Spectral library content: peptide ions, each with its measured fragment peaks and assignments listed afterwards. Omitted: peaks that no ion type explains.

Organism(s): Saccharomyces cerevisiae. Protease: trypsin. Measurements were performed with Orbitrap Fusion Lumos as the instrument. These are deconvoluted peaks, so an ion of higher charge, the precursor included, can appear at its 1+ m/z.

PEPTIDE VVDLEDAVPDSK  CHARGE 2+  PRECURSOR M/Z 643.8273
[199.144, 17] b2
[201.124, 8] int(DL-CO)
[216.135, 3] y2-H2O
[229.119, 6] int(DL)
[234.145, 23] y2
[243.134, 2] int(LE)
[286.140, 3] int(DAV)
[300.120, 4] int(PDS)
[314.172, 30] b3
[316.115, 3] int(EDA)
[328.188, 3] int(VDL)
[349.172, 3] y3
[358.162, 5] int(DLE)
[399.261, 3] a4
[415.183, 3] int(EDAV)
[427.256, 2] b4
[428.215, 7] y4-H2O
[446.225, 100] y4
[457.230, 3] int(VDLE)
[473.189, 3] int(DLED)
[545.294, 9] y5
[616.331, 9] y6
[731.358, 21] y7
[742.364, 5] b7
[842.391, 3] y8-H2O
[860.400, 26] y8
[973.485, 14] y9
[1070.502, 2] y10-H2O
[1088.511, 55] y10
[1187.579, 6] y11
Confidence: 99%

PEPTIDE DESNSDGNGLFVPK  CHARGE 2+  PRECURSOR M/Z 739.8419
[217.082, 36] a2
[226.156, 11] y2-H2O
[244.166, 100] y2
[245.077, 40] b2
[343.235, 18] y3
[490.304, 9] y4
[660.410, 8] y6
[831.475, 16] y8
[946.501, 15] y9
[1033.535, 23] y10
[1147.582, 11] y11
[1217.583, 6] y12-NH3
[1234.613, 8] y12
Confidence: 99%

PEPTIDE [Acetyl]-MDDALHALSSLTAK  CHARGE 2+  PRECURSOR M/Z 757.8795
[201.123, 33] y2-NH3
[218.149, 30] y2
[319.198, 21] y3
[404.112, 42] b3
[414.270, 25] y4-H2O
[464.267, 29] y9++
[475.150, 31] b4
[719.432, 24] y7
[725.290, 28] b6
[790.468, 54] y8
[796.327, 30] b7
[909.413, 23] b8
[927.530, 100] y9
Confidence: 99%

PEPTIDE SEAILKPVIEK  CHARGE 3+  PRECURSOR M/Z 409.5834
[185.129, 13] int(AI)
[189.087, 62] a2
[197.129, 15] int(PV)
[201.087, 3] int(EA)
[217.082, 40] b2
[242.187, 13] int(LK)
[258.145, 13] y2-H2O
[276.155, 14] y2
[288.120, 18] b3
[298.213, 3] int(AIL)
[310.213, 12] int(PVI)
[389.240, 18] y3
[401.204, 3] b4
[438.308, 7] int(LKPV)
[439.256, 14] int(PVIE)
[488.309, 7] y4
[567.351, 9] y5-H2O
[585.361, 100] y5
[695.444, 5] y6-H2O
[713.456, 34] y6
[826.540, 42] y7
[939.625, 8] y8
[1010.662, 19] y9
[1121.697, 3] y10-H2O
Confidence: 99%

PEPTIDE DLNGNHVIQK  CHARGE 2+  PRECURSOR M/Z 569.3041
[201.123, 100] a2
[229.118, 19] b2
[257.162, 9] y2-H2O
[258.145, 28] y2-NH3
[275.172, 15] y2
[388.256, 19] y3
[408.200, 9] int(GNHV)
[446.735, 13] y8-NH3++
[455.249, 34] y8++
[487.324, 10] y4
[503.279, 7] y9-NH3++
[511.791, 16] y9++
[560.299, 7] precursor-H2O++
[560.791, 14] precursor-NH3++
[623.288, 6] a6
[624.384, 10] y5
[651.282, 26] b6
[722.357, 9] a7
[733.328, 8] b7-NH3
[738.429, 7] y6
[750.352, 26] b7
[795.449, 36] y7
[863.440, 28] b8
[892.464, 14] y8-NH3
[909.493, 46] y8
[991.498, 11] b9
[1137.596, 37] precursor
Confidence: 99%